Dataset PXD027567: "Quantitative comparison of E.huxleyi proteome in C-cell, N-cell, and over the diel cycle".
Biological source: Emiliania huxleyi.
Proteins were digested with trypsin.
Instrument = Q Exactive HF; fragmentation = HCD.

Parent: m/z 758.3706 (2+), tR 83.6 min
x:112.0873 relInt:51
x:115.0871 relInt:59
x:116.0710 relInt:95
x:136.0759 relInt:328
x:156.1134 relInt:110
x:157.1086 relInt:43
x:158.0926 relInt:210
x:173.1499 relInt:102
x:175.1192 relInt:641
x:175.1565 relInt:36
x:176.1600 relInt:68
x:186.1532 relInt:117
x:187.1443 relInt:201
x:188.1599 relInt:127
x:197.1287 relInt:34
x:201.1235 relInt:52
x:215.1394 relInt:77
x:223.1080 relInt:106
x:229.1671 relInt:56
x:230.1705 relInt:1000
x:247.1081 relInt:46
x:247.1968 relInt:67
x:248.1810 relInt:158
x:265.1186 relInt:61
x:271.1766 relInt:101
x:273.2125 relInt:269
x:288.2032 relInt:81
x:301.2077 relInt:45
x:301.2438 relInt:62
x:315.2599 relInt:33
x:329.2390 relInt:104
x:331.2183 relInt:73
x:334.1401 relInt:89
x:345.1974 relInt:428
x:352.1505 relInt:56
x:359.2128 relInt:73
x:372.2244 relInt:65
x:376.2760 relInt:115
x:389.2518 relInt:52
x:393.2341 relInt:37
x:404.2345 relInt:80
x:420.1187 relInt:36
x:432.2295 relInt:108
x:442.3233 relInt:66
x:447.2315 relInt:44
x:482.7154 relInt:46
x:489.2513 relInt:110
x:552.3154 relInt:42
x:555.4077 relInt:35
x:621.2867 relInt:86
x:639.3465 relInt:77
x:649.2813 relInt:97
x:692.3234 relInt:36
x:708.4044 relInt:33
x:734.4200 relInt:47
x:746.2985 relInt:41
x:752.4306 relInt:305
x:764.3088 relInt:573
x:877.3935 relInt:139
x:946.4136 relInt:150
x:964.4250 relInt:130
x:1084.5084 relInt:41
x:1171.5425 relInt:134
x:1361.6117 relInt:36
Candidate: (tmt)-DSGC(cam)DISYTLR 99%
Theoretical neutral mass: 1514.7238 Da; Intensity explained: 72%; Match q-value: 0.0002; Order not shown by the fragments: none
Fragment matches: 230.1705 = intact tag, 175.1192 = y1, 764.3088 = b5, 345.1974 = b1, 136.0759 = Imm-Y, 752.4306 = y6, 158.0926 = y1-NH3, 187.1443 = internal-TL-CO, 946.4136 = b7-H2O, 877.3935 = b6, 1171.5425 = y10, 964.4250 = b7, 489.2513 = b3, 432.2295 = b2, 271.1766 = y2-NH3, 649.2813 = b4, 334.1401 = internal-SYT-H2O, 621.2867 = a4, 288.2032 = y2, 404.2345 = a2, 639.3465 = y5, 215.1394 = internal-TL, 372.2244 = y3-NH3, 265.1186 = internal-YT, 352.1505 = internal-SYT, 201.1235 = internal-IS, 389.2518 = y3, 112.0873 = Imm-R-NH3, 734.4200 = y6-H2O, 247.1081 = internal-YT-H2O, 157.1086 = y1-H2O, 552.3154 = y4, 1084.5084 = y9, 746.2985 = b5-H2O, 420.1187 = internal-SGC(cam)D, 197.1287 = internal-TL-H2O